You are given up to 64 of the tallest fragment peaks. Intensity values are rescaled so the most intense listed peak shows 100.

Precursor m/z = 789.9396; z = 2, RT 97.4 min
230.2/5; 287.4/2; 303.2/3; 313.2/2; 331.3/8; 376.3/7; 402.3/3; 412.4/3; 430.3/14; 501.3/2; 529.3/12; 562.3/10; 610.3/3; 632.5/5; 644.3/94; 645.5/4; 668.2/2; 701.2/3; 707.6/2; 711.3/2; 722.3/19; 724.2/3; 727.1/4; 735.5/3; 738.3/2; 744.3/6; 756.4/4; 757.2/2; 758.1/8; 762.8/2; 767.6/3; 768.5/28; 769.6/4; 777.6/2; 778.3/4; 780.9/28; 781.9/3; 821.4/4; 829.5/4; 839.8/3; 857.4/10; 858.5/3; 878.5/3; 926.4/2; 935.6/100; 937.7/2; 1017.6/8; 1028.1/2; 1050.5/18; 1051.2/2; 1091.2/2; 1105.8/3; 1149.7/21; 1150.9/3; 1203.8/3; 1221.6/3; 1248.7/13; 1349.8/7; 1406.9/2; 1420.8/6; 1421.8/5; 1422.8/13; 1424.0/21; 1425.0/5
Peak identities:
303.2  a1
331.3  b1
376.3  y1
402.3  a2
412.4  b2-H2O
430.3  b2
501.3  a3
529.3  b3
562.3  y2
644.3  b4
645.5  b4 isotope
701.2  b5
722.3  y3
780.9  precursor-H2O++
821.4  y4
829.5  a7
857.4  b7
858.5  b7 isotope
878.5  y5
935.6  y6
1017.6  b8
1050.5  y7
1149.7  y8
1248.7  y9
Likeliest peptide: [TMT6plex]-TVVDGGVC[Carbamidomethyl]WK[TMT6plex]
Reliability: 99%
Modified residues: a TMT 6/10/11-plex tag on the N-terminus, carbamidomethylation on C8 and a TMT 6/10/11-plex tag on K10 | Molecular formula: C65[13C]8H117N15[15N]2O19S | Theoretical neutral mass: 1577.8641 Da | Intensity explained: 68% | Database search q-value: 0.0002 | Protein match: Histidine kinase (PAPYR_3615, A0ABQ8UM18) | Protein positions: 715-724 | Measured neutral mass: 1577.865 Da

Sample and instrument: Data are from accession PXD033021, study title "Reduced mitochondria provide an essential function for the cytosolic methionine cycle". Sample species: Paratrimastix pyriformis. Experimental condition: material: cells; tmt channels: differential centrifugation subcellular fractions (LOPIT). Protein digestion was performed with trypsin. Fragmentation by CID; spectra measured on Orbitrap Fusion. MS2 resolution: low (0.5 m/z tolerance).